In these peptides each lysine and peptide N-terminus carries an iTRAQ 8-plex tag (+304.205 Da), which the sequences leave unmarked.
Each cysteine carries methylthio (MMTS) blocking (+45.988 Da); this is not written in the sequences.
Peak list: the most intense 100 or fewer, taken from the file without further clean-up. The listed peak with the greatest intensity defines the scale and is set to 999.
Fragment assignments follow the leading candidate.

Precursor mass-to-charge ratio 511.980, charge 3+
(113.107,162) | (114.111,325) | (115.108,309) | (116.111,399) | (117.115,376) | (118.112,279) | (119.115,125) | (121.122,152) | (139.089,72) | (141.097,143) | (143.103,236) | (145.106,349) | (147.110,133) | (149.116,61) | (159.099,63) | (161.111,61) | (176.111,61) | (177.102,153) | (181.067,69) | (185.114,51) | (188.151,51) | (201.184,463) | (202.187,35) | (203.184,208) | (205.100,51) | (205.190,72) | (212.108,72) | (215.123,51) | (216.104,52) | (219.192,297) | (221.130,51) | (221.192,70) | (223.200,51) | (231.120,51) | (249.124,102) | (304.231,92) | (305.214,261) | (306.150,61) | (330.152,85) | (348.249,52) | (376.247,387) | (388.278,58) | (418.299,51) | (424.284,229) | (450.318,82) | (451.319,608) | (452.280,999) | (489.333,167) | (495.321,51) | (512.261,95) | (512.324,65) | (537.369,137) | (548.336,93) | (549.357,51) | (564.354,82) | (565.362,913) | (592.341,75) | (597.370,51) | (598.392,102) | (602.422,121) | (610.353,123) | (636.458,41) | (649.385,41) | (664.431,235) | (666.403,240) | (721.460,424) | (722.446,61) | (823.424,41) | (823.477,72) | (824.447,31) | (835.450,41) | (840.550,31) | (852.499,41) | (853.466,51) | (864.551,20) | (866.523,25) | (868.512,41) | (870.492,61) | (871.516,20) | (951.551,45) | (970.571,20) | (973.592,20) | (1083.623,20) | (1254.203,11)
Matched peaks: 451.319 [y1], 666.403 [y3], 870.492 [y5], 452.280 [b1], 565.362 [b2], 664.431 [b3], 721.460 [b4], 868.512 [b5], 1083.623 [b7], 548.336 [y2-17], 649.385 [y3-17], 852.499 [y5-18], 853.466 [y5-17], 951.551 [b6-18], 424.284 [a1], 537.369 [a2], 221.130 [int(FT-28)], 249.124 [int(FT)], 305.214 [tag ion], 113.107 [tag reporter], 114.111 [tag reporter], 115.108 [tag reporter], 116.111 [tag reporter], 117.115 [tag reporter], 118.112 [tag reporter], 119.115 [tag reporter], 121.122 [tag reporter]
Top hit: FLVGFTNK [0.99]
Matched intensity: 56%
Cleavages seen: 6 of 7
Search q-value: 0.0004
Taxon: Homo sapiens
Neutral mass: 1532.918 Da
Order not fixed by the main ion series: T6-N7

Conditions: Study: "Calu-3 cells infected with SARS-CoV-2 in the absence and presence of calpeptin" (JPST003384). Organism(s): Homo sapiens. Recorded for this sample: strain: Calu-3; material: cells. The sample was digested using trypsin. MS instrument: TripleTOF 5600.